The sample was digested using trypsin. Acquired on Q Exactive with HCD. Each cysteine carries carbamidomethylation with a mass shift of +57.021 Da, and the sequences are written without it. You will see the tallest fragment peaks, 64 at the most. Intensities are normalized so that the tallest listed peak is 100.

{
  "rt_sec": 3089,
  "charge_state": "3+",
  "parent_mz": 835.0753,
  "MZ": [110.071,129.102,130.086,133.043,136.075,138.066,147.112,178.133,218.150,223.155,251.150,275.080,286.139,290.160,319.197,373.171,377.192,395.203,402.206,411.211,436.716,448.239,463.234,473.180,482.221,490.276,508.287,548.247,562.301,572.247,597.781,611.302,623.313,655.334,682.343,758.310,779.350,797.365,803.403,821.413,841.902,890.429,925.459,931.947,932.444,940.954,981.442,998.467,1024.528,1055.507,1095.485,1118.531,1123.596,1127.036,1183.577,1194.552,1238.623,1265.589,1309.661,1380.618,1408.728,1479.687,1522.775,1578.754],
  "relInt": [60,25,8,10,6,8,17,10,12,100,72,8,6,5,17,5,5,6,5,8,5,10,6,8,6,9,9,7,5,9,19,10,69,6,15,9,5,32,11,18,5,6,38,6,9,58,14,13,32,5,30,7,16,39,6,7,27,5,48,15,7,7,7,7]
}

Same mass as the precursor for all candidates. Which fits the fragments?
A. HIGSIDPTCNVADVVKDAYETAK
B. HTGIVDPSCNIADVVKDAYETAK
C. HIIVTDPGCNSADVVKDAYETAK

Option A. Matched b and y ions by option: 37 for A, 26 for B and 24 for C.

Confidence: 0.99
Annotation: {"y(1)": 147.112, "y(2)": 218.150, "y(3)": 319.197, "y(4)": 448.239, "y(5)": 611.302, "y(6)": 682.343, "y(7)": 797.365, "y(8)": 925.459, "y(8)^2": 463.234, "y(9)": 1024.528, "y(10)": 1123.596, "y(10)^2": 562.301, "y(11)": 1238.623, "y(12)": 1309.661, "y(12)^2": 655.334, "y(13)": 1408.728, "y(14)": 1522.775, "y(15)^2": 841.902, "y(17)^2": 940.954, "y(18)^2": 998.467, "y(21)^2": 1127.036, "y(22)^2": 1183.577, "b(2)": 251.150, "b(4)": 395.203, "b(5)": 508.287, "b(6)": 623.313, "b(8)": 821.413, "b(8)^2": 411.211, "b(9)": 981.442, "b(10)": 1095.485, "b(10)^2": 548.247, "b(11)": 1194.552, "b(11)^2": 597.781, "b(12)": 1265.589, "b(13)": 1380.618, "b(14)": 1479.687, "b(15)": 1578.754, "y(1)-H2O": 129.102, "y(1)-NH3": 130.086, "y(7)-H2O": 779.350, "y(17)-H2O^2": 931.947, "y(17)-NH3^2": 932.444, "y(21)-NH3^2": 1118.531, "b(3)-H2O": 290.160, "b(4)-H2O": 377.192, "b(5)-H2O": 490.276, "b(8)-H2O": 803.403, "b(8)-H2O^2": 402.206, "b(9)-H2O^2": 482.221, "a(2)": 223.155, "CN internal": 275.080, "VAD internal": 286.139, "GSID internal": 373.171, "PTCN internal": 473.180, "PTCNV internal": 572.247, "H immonium": 110.071, "C(cam) immonium": 133.043, "Y immonium": 136.075}